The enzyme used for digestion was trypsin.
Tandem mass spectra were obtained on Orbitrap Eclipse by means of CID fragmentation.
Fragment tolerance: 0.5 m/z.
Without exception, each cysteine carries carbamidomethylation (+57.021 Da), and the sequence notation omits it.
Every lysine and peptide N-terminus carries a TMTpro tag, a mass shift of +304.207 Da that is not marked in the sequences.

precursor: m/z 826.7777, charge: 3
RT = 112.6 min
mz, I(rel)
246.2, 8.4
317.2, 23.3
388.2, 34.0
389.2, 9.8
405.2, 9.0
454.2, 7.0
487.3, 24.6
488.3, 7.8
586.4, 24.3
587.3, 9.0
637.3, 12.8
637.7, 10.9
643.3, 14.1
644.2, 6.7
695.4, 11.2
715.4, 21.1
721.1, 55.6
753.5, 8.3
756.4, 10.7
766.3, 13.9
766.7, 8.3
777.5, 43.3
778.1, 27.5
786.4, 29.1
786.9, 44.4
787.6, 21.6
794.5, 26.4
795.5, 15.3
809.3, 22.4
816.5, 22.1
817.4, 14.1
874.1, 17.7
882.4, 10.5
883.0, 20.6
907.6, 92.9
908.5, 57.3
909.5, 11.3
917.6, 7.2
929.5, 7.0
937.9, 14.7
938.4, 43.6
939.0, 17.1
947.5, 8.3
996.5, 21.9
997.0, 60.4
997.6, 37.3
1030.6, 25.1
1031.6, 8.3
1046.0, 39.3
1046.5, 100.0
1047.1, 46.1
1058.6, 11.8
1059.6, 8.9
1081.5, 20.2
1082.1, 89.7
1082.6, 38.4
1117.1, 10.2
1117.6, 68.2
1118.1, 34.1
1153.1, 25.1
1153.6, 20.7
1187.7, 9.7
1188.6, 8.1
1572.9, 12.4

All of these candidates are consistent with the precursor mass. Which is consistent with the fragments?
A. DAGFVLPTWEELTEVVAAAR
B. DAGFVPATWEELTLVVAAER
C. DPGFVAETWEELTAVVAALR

Which one? A, DAGFVLPTWEELTEVVAAAR. Matched ions (b and y): 14 for A, 3 for B and 3 for C.

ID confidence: very high
Fragment matches:
  246.2 y(2)
  317.2 y(3)
  388.2 y(4)
  487.3 y(5)
  586.4 y(6)
  715.4 y(7)
  816.5 y(8)
  929.5 y(9)
  1058.6 y(10)
  1187.7 y(11)
  786.4 y(14)^2
  695.4 b(4)
  794.5 b(5)
  907.6 b(6)
  454.2 b(6)^2
  882.4 b(13)^2
  947.5 b(14)^2
  996.5 b(15)^2
  1046.5 b(16)^2
  1082.1 b(17)^2
  1117.6 b(18)^2
  1153.1 b(19)^2
  389.2 y(4) isotope
  488.3 y(5) isotope
  587.3 y(6) isotope
  795.5 b(5) isotope
  817.4 y(8) isotope
  908.5 b(6) isotope
  1059.6 y(10) isotope
  1188.6 y(11) isotope